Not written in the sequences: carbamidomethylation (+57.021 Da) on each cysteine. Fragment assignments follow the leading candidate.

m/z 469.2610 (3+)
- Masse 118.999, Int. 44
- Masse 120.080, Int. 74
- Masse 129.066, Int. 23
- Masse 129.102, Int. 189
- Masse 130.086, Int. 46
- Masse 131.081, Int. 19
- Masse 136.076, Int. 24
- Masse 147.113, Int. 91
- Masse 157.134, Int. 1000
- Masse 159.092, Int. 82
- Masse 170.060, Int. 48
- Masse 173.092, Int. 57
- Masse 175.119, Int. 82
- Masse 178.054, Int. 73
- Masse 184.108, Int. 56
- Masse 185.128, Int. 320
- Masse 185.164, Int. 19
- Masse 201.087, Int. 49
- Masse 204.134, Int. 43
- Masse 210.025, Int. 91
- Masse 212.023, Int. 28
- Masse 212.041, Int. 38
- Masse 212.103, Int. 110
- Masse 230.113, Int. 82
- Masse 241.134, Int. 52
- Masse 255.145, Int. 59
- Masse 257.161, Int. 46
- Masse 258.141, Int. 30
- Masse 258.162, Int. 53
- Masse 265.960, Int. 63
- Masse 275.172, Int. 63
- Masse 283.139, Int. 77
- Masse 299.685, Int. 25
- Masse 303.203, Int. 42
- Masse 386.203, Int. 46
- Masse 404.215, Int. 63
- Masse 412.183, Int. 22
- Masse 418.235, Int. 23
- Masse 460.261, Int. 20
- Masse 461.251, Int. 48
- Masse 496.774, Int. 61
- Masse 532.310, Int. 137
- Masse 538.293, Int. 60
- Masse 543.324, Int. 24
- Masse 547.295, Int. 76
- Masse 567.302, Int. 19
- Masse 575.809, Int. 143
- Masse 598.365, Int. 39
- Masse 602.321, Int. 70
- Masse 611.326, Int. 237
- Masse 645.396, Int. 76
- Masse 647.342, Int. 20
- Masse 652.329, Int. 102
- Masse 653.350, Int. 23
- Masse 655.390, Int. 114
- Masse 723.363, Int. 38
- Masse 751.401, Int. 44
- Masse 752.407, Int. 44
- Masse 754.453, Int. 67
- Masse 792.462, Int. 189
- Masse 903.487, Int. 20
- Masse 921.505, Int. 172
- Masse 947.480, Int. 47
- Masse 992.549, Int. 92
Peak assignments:
120.08 imm(F)
129.07 internal AG
129.10 y1-H2O+
130.09 y1-NH3+
147.11 y1+
157.13 a2+
173.09 internal TA
185.13 b2+
201.09 internal AE
212.10 internal AGT-H2O
230.11 internal AGT
257.16 y2-H2O+
275.17 y2+
386.20 y3-H2O+
404.22 y3+
461.25 y7++
496.77 y8++
532.31 y4+
538.29 y9-H2O++
547.30 y9++
575.81 y10++
602.32 y11-H2O++
611.33 y11++
645.40 y5+
792.46 y6+
903.49 y7-H2O+
921.51 y7+
992.55 y8+
Ranking:
- AIAGTAEFLKEQK	high, 99%
Modified residues: none | Chemical formula: C63H104N16O20 | Calculated mass: 1404.7613 Da | Explained intensity: 68% | Protein: Probable periplasmic taurine-binding protein (PA3938, Q9HX78) | Protein's organism: Pseudomonas aeruginosa | Neutral mass: 1404.761 Da | Residues whose order the peaks leave open: A1-I2

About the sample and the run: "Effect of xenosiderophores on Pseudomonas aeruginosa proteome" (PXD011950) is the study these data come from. Sample source (organism): Pseudomonas aeruginosa PAO1. Sample details: strain: PAO1; material: cell lysate; medium: iron-starvation medium. Protein digestion was performed with trypsin. Tandem mass spectra were obtained on Q Exactive.